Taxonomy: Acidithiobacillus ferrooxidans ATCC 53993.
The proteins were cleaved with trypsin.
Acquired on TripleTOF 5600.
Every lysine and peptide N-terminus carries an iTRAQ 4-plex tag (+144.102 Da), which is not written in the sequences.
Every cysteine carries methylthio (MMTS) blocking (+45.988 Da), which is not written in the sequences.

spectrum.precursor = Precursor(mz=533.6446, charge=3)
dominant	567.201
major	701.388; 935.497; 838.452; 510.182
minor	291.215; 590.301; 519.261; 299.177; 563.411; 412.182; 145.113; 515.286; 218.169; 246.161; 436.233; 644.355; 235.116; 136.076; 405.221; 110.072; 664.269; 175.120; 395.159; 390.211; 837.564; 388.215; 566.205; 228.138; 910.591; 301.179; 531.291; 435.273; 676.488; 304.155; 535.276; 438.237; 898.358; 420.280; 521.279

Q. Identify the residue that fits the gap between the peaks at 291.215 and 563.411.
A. The interval measures 272.196 and matches lysine (K) with an iTRAQ 4-plex tag, residue mass 272.197.

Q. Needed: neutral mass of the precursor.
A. It is 1597.912 Da, since (m/z − 1.00728) × 3 gives that value.

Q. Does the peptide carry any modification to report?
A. None.

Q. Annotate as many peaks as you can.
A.
291.22  y1+
563.41  y2+
676.49  y3+
420.28  y4++
910.59  y5+
390.21  b3+
519.26  b4+
590.30  b5+
136.08  imm. Y

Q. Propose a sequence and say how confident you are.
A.
1. SSAEAVAYLKK	very strong

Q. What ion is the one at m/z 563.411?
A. The peak at m/z 563.411 comes from y2+, that is, the last 2 residues (KK), charge 1+.

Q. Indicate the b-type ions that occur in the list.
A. b3, b4 and b5.